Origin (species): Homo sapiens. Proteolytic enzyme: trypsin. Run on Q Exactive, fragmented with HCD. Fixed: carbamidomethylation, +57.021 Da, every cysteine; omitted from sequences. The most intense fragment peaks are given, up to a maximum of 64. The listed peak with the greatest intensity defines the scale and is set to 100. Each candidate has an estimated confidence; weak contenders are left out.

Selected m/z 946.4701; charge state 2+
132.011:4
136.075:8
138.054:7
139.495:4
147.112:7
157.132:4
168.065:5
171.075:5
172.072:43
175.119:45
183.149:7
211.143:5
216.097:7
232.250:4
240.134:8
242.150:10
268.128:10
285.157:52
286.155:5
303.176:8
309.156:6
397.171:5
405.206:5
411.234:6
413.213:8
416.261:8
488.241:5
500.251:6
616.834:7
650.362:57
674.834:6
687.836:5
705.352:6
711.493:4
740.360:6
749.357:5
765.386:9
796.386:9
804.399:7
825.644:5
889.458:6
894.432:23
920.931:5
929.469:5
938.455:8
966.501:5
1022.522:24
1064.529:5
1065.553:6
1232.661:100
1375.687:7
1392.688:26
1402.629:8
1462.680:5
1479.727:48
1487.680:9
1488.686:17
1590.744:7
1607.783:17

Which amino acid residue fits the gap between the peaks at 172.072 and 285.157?
A gap of 113.085 fits leucine or isoleucine (L/I), residue mass 113.084.

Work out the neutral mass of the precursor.
1890.926 Da, where the mass equals 2 times (m/z − 1.00728).

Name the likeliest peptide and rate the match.
1) NGLQSCPIKEDSFLQR [99%]

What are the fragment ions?
1232.66 y10, 650.36 y5, 285.16 b3, 1479.73 y12, 175.12 y1, 172.07 b2, 1392.69 y11, 1022.52 y8, 894.43 y7, 1607.78 y13, 242.15 internal LQ, 268.13 b3-NH3, 765.39 y6, 303.18 y2, 416.26 y3, 413.21 b4, 1590.74 y13-NH3, 616.83 y10++, 183.15 internal PI-CO, 216.10 internal QS, 804.40 y13++, 500.25 b5, 740.36 y12++, 889.46 y15++, 286.16 y2-NH3, 211.14 internal PI, 687.84 y11-H2O++

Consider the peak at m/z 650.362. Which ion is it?
The ion observed at m/z 650.362 is y5. It represents the last 5 residues (SFLQR), charge 1+.

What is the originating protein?
Epidermal growth factor receptor (EGFR, P00533), residues 1053 to 1068.

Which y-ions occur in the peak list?
y1, y2, y3, y5, y6, y7, y8, y10, y11, y12, y13 and y15.

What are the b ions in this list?
b2, b3, b4 and b5.